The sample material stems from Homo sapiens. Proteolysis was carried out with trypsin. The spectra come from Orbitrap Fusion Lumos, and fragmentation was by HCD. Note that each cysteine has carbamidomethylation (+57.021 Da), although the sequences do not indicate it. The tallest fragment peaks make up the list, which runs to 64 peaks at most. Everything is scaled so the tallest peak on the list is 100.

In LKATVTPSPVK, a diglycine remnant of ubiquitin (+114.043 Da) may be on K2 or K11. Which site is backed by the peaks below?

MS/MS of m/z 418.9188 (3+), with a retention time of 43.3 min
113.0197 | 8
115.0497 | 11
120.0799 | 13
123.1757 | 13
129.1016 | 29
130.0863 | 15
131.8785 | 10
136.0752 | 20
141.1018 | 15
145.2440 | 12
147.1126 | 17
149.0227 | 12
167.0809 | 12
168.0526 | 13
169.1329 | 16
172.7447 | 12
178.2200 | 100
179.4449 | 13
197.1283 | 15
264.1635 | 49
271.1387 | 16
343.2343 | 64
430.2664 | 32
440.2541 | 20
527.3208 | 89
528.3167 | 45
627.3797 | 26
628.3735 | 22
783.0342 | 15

The site that agrees with y5^2 at 264.1635, y3 at 343.2343 and y5 at 527.3208 is K2 and not K11. The modification is on K2: LK(gg)ATVTPSPVK.

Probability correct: 99%
Annotation: 129.1016 = y1-H2O, 130.0863 = y1-NH3, 147.1126 = y1, 169.1329 = int PV-CO, 197.1283 = int PV, 264.1635 = y5^2, 343.2343 = y3, 430.2664 = y4, 527.3208 = y5, 528.3167 = b4, 627.3797 = b5, 628.3735 = y6